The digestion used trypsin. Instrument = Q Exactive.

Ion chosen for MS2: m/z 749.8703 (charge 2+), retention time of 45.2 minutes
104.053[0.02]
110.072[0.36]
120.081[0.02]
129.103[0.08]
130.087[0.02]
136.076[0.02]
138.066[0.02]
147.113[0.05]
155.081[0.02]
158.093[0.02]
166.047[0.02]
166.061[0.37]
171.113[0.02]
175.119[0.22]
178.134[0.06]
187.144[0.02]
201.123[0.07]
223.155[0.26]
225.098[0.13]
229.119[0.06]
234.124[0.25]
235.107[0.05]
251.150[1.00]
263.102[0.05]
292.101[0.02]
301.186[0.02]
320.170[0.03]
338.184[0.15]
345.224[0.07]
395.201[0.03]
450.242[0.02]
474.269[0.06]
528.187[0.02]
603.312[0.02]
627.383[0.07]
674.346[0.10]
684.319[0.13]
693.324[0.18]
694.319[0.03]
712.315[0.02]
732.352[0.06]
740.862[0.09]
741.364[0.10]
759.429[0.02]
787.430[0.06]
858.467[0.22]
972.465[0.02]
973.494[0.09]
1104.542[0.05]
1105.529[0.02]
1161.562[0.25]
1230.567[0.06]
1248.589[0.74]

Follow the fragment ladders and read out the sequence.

Taking the precursor at m/z 749.8703 with its charge of 2+, we get a neutral mass of 1497.726 Da.

y-ion ladder, read starting at the C-terminus, from H2O plus a proton (19.018):
y1 175.119: +156.101 = R
y3 345.224: +170.105 = a mass that would fit A + V, or G + L/I
y4 474.269: +129.045 = E
y5 603.312: +129.043 = E
y6 674.346: +71.034 = A
y7 787.430: +113.084 = L/I
y8 858.467: +71.037 = A
y9 973.494: +115.027 = D
y10 1104.542: +131.048 = M
y11 1161.562: +57.020 = G
y12 1248.589: +87.027 = S
Gap between the last y ion and the whole peptide (MH+): 250.14 = a mass that would fit H + L/I

Beginning at a proton (1.007), read the b ions from the N-terminus:
b2 251.150: +250.143 = a mass that would fit H + L/I
b3 338.184: +87.034 = S
b4 395.201: +57.017 = G
b? 712.315: +317.114 = a mass that would fit M + W

These singly charged ions give only part of the sequence: {250.143}SGMDALAEE{170.105}R. Read L as L or I.

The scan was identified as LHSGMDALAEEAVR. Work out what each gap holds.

LH accounts for the 250.143 gap (calc. 250.143).
AV accounts for the 170.105 gap (calc. 170.106).
Calculated mass 1497.725 Da; observed 1497.726 Da.

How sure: confident, 99%
Ions assigned: 104.053 immonium M; 110.072 immonium H; 158.093 y1-NH3; 171.113 int AV; 175.119 y1; 223.155 a2; 225.098 int HS; 251.150 b2; 320.170 b3-H2O; 338.184 b3; 345.224 y3; 395.201 b4; 474.269 y4; 603.312 y5; 674.346 y6; 684.319 y13-H2O++; 693.324 y13++; 712.315 b7; 740.862 prec-H2O++; 741.364 prec-NH3++; 787.430 y7; 858.467 y8; 973.494 y9; 1104.542 y10; 1161.562 y11; 1230.567 y12-H2O; 1248.589 y12